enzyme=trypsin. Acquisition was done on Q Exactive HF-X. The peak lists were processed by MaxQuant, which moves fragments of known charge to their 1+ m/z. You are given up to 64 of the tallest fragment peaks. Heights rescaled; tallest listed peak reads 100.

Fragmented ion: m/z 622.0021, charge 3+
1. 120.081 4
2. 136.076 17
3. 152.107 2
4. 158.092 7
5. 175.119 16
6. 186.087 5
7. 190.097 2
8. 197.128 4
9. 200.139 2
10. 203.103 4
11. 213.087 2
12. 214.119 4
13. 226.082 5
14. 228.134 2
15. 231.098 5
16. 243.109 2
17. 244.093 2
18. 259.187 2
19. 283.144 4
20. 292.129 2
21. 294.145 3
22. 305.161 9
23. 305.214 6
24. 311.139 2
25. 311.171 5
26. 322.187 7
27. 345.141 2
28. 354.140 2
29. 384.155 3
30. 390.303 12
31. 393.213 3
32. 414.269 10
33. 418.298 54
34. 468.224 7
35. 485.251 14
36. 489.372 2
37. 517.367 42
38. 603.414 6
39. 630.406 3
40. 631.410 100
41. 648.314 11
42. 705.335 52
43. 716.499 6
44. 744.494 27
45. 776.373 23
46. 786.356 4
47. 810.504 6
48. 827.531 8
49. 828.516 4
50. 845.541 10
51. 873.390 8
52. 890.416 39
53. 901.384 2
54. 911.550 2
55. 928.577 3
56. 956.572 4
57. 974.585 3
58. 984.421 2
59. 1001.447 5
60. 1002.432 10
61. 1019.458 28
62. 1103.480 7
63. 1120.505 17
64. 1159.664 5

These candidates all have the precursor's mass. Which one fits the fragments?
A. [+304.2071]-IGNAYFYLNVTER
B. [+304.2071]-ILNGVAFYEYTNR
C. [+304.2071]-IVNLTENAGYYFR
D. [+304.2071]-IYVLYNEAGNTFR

C = [+304.2071]-IVNLTENAGYYFR.

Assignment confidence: very strong, 99%
Marked peaks: 120.081 (immonium F); 136.076 (immonium Y); 158.092 (y(1)-NH3); 175.119 (y(1)); 186.087 (internal NA); 200.139 (internal NL-CO); 203.103 (internal TE-CO); 213.087 (internal TE-H2O); 214.119 (internal VN); 226.082 (internal EN-H2O); 228.134 (internal NL); 231.098 (internal TE); 243.109 (internal NAG); 244.093 (internal EN); 283.144 (internal YF-CO); 292.129 (internal AGY); 305.161 (y(2)-NH3); 305.214 (whole tag); 311.139 (internal YF); 322.187 (y(2)); 345.141 (internal TEN); 384.155 (internal GYY); 390.303 (a(1)); 418.298 (b(1)); 468.224 (y(3)-NH3); 485.251 (y(3)); 489.372 (a(2)); 517.367 (b(2)); 603.414 (a(3)); 631.410 (b(3)); 648.314 (y(4)); 705.335 (y(5)); 716.499 (a(4)); 744.494 (b(4)); 776.373 (y(6)); 827.531 (b(5)-H2O); 828.516 (b(5)-NH3); 845.541 (b(5)); 873.390 (y(7)-NH3); 890.416 (y(7)); 956.572 (b(6)-H2O); 974.585 (b(6)); 1001.447 (y(8)-H2O); 1002.432 (y(8)-NH3); 1019.458 (y(8)); 1103.480 (y(9)-NH3); 1120.505 (y(9)); 1159.664 (b(8))